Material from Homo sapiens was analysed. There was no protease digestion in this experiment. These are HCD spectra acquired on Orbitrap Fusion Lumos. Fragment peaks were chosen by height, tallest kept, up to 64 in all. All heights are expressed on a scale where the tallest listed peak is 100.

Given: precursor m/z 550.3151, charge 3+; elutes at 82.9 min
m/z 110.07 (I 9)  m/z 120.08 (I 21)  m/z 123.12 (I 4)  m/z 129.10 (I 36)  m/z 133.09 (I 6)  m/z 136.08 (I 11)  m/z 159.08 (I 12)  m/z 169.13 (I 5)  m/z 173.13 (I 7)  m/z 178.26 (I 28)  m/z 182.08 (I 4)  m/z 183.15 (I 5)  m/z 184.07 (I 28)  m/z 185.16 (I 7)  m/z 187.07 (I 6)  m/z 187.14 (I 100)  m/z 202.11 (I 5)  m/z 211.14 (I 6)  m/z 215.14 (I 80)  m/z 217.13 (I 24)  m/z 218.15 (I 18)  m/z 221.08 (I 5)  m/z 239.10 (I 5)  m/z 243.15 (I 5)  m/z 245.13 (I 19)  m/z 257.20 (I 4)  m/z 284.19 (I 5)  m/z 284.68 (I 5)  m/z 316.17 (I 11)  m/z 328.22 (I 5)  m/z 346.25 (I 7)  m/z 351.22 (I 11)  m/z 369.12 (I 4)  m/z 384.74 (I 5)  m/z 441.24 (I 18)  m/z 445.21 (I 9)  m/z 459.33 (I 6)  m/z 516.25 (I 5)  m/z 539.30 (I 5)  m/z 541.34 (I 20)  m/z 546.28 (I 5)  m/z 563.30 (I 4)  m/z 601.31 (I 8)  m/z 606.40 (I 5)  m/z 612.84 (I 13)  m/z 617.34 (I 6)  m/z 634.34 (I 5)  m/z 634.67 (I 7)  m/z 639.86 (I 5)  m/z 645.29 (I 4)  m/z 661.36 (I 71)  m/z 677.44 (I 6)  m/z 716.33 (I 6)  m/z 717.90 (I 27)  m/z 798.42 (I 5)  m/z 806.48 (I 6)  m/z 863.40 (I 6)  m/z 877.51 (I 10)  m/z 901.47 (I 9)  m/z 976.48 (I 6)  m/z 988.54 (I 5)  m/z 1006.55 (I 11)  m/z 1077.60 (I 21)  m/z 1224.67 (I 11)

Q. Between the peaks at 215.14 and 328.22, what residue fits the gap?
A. That is a gap of 113.08, so it matches leucine or isoleucine (L/I) (residue mass 113.08).

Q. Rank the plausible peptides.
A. TLLPFAEAEAFLKKA
Conf.: near certain

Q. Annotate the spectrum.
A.
mz,ion
187.14,a(2)
215.14,b(2)
661.36,y(12)^2
717.90,y(13)^2
217.13,internal-PF-CO
120.08,F immonium
1077.60,y(10)
245.13,internal-PF
441.24,y(12)^3
218.15,y(2)
612.84,y(11)^2
1006.55,y(9)
316.17,internal-PFA
1224.67,y(11)
877.51,y(8)
445.21,internal-PFAE
346.25,y(3)
806.48,y(7)
459.33,y(4)
677.44,y(6)
211.14,internal-LP
183.15,internal-LP-CO
606.40,y(5)
988.54,y(9)-H2O
328.22,b(3)
516.25,internal-PFAEA
539.30,y(10)^2
257.20,internal-KK
645.29,internal-PFAEAE